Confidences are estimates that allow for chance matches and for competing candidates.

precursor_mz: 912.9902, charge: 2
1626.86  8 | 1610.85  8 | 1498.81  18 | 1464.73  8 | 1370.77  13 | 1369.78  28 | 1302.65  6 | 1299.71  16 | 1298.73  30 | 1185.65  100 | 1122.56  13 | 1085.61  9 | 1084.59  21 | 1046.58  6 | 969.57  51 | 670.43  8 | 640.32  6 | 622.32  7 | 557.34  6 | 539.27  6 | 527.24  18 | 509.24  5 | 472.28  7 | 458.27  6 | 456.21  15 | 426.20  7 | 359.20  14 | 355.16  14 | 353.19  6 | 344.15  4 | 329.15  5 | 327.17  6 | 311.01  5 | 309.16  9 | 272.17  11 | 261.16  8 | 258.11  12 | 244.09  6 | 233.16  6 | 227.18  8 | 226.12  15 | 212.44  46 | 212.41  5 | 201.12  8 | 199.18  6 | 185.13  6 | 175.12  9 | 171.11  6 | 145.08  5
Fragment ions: y1 at 175.12, y2 at 272.17, y3 at 359.20, y4 at 458.27, y5 at 557.34, y6 at 670.43, y9 at 969.57, y10 at 1084.59, y11 at 1185.65, y12 at 1298.73, y13 at 1369.78, y14 at 1498.81, y15 at 1626.86, b3 at 327.17, b4 at 456.21, b5 at 527.24, b6 at 640.32, b3-H2O at 309.16, b5-H2O at 509.24, b6-H2O at 622.32, a2 at 171.11, AI internal at 185.13, PQ internal at 226.12, QE internal at 258.11, QEA internal at 329.15, PQE internal at 355.16, PQEA internal at 426.20
Plausible peptides:
* TPQEAITDGLEIVVSPR	0.99
PTMs: none
Chemical formula: C79H133N21O28
Calculated mass: 1823.9629 Da
Cleavages seen: 13 of 16
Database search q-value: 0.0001
Protein match: E3 ubiquitin-protein ligase RING2 (RNF2, Q99496)
Location: 27-43
Measured neutral mass: 1823.966 Da

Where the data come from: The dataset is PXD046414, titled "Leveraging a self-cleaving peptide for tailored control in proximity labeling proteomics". This one is from Homo sapiens. Recorded for this sample: material: cells; extract: streptavidin pull-down of biotinylated proteins. Proteins were subjected to digestion with trypsin. Acquisition instrument: Q Exactive HF. The peak lists were processed by MaxQuant, which moves fragments of known charge to their 1+ m/z.